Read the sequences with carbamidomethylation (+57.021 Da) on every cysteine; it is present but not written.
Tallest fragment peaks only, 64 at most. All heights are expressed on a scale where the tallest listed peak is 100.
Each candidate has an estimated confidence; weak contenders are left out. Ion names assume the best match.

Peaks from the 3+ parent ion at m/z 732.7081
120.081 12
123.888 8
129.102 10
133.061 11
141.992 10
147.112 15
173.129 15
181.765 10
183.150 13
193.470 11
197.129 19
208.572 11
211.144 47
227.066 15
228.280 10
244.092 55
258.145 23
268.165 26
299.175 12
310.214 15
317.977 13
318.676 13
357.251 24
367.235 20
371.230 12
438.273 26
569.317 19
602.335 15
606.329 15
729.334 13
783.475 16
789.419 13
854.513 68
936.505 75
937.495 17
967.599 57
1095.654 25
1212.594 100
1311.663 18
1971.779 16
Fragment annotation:
- 147.11: y1
- 1212.59: y10
- 1311.66: y11
- 244.09: b2
- 129.10: y1-18
- 227.07: b2-17
- 310.21: int. PLV
- 120.08: immonium F
Suggested sequence: DQFGNLPLVFEPENHVNVK - 90%
Mods: none | Elemental formula: C100H150N26O30 | Precursor error: +0.6 ppm | Share of listed intensity explained: 26% | Protein: Jumonji domain-containing protein 4 (LOC113493292, A0A7E5VFD7) | Species: Trichoplusia ni | Observed mass: 2195.102 Da

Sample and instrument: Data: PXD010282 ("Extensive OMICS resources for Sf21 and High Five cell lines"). Species in the dataset: Spodoptera frugiperda and Trichoplusia ni. Recorded for this sample: strain: High Five; material: cells; extract: tryptic peptides, high pH reversed-phase prefractionated; method: MaxQuant Andromeda peak list, HCD FTMS. The peptides result from digestion with trypsin. Peaks come from MaxQuant's processed lists, in which most multiply charged fragments are given as 1+.